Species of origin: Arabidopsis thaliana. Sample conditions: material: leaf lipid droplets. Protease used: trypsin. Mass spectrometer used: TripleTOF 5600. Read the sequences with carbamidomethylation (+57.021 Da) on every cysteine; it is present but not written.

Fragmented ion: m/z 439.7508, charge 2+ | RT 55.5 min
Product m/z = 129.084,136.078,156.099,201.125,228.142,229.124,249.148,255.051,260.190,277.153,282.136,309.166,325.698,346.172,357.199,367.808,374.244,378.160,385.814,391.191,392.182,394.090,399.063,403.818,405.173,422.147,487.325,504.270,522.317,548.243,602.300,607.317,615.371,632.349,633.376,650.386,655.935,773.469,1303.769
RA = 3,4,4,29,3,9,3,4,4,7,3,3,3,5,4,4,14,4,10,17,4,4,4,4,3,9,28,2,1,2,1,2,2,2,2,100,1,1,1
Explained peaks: 374.24 y3 +NLK; 487.33 y4 +L; 650.39 y5 +Y; 325.70 y5++; 392.18 b3 +DLY; 201.13 a2; 277.15 internal LY; 136.08 immonium Y
Best candidate: DLYLNLK
Confidence: likely, 70%
Alternative assignments: another sequence or form, long shot, 30%